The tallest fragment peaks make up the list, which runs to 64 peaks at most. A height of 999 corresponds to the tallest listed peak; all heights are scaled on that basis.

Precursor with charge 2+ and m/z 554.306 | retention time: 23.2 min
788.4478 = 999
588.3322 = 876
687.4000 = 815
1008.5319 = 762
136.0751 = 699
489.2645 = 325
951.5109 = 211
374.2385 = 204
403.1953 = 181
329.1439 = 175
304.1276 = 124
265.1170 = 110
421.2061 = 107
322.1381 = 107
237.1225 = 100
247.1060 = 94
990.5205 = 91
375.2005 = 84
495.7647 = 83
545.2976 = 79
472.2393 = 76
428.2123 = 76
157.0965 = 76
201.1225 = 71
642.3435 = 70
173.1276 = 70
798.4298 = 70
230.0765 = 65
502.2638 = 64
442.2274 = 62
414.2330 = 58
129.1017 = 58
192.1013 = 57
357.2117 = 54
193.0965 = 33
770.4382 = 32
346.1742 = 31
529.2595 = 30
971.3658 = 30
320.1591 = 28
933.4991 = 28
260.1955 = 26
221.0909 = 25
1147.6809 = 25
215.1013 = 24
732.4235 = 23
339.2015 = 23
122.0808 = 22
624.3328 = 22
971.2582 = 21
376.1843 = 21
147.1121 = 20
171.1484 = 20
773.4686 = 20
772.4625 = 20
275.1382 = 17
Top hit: VGYTVVDNIK
Certainty: 99%
PTMs: none | Matched intensity: 91% | Protein: Acetyl-CoA synthetase (SS50377_17557, K7R1J6) | Residues: 25-34 | Organism: Spironucleus salmonicida | Residues the ladder does not order: none
Peak annotations: 129.1017 [a2], 136.0751 [imm(Y)], 147.1121 [y1], 157.0965 [b2], 173.1276 [int TV-CO], 193.0965 [int GY-CO], 201.1225 [int TV], 215.1013 [int VD], 221.0909 [int GY], 230.0765 [int DN], 237.1225 [int YT-CO], 247.1060 [int YT-H2O], 260.1955 [y2], 265.1170 [int YT], 304.1276 [int GYT-H2O], 320.1591 [b3], 322.1381 [int GYT], 329.1439 [int VDN], 357.2117 [y3-NH3], 374.2385 [y3], 403.1953 [b4-H2O], 421.2061 [b4], 428.2123 [int VVDN], 442.2274 [int VDNI], 472.2393 [y4-NH3], 489.2645 [y4], 495.7647 [y9-H2O++], 502.2638 [b5-H2O], 545.2976 [parent-H2O++], 588.3322 [y5], 687.4000 [y6], 770.4382 [y7-H2O], 788.4478 [y7], 933.4991 [y8-H2O], 951.5109 [y8], 990.5205 [y9-H2O], 1008.5319 [y9]

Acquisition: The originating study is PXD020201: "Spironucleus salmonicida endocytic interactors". The biological source of the sample is Spironucleus salmonicida. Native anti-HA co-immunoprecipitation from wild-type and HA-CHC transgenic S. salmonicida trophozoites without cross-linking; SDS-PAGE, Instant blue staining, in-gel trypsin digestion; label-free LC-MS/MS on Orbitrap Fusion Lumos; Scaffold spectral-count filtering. Conditions of this sample: extract: native anti-HA co-immunoprecipitation eluate. Digestion of the proteins employed trypsin. Instrument of acquisition: Orbitrap Fusion Lumos.